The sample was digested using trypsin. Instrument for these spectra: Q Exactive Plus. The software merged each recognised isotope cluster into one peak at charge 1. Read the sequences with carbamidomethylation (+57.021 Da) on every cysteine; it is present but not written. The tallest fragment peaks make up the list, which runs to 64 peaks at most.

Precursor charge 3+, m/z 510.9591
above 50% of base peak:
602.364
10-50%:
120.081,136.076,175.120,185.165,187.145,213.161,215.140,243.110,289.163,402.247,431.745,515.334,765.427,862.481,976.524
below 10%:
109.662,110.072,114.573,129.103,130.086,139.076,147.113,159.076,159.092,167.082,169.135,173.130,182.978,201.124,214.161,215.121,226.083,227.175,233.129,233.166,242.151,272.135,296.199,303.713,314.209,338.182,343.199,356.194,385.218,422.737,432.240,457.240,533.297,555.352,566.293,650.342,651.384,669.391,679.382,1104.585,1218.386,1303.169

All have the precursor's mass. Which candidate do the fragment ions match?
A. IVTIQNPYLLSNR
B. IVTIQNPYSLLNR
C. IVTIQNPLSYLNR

Candidate B, IVTIQNPYSLLNR.

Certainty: 99%
Identified fragments: 136.076 (imm Y), 173.130 (int(VT-CO)), 175.120 (y1+), 185.165 (a2+), 187.145 (int(TI-CO)), 201.124 (int(VT)), 213.161 (b2+), 215.140 (int(TI)), 227.175 (int(LL)), 242.151 (int(IQ)), 243.110 (int(QN)), 272.135 (y2-NH3+), 289.163 (y2+), 296.199 (b3-H2O+), 314.209 (b3+), 343.199 (int(TIQ)), 356.194 (int(IQN)), 385.218 (y3-NH3+), 402.247 (y3+), 422.737 (y7-H2O++), 431.745 (y7++), 457.240 (int(TIQN)), 515.334 (y4+), 555.352 (b5+), 602.364 (y5+), 651.384 (b6-H2O+), 669.391 (b6+), 765.427 (y6+), 862.481 (y7+), 976.524 (y8+), 1104.585 (y9+)